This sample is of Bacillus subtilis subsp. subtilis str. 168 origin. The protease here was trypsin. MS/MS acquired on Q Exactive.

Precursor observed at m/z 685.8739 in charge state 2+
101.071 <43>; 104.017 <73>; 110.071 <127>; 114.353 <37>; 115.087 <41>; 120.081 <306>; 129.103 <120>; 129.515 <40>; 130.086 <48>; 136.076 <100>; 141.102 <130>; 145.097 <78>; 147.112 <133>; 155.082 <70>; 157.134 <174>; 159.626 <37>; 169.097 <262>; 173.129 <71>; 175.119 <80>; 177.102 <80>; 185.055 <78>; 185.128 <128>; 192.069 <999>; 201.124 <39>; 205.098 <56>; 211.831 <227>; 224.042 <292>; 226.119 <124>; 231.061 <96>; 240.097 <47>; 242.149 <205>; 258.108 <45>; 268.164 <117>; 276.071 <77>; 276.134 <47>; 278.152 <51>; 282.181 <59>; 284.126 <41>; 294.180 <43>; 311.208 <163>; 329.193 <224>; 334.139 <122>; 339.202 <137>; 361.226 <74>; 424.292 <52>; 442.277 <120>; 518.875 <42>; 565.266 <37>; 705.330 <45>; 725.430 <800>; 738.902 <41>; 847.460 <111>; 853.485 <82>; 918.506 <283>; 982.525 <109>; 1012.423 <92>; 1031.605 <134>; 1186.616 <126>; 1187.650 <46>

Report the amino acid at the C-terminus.
That is arginine (R).

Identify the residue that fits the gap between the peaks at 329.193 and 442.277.
Delta = 113.084; match: leucine or isoleucine (L/I) (residue mass 113.084).

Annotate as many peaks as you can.
y(1) at 175.12; y(3) at 329.19; y(4) at 442.28; y(7) at 725.43; y(8) at 853.49; y(9) at 982.53; y(11) at 1186.62; b(2) at 185.13; b(3) at 242.15; a(2) at 157.13; int(LPG) at 268.16; int(AGF) at 276.13; int(GFE) at 334.14; Imm-Q at 101.07; Imm-F at 120.08

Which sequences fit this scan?
1. LAGFEQPSVLPGR [0.99]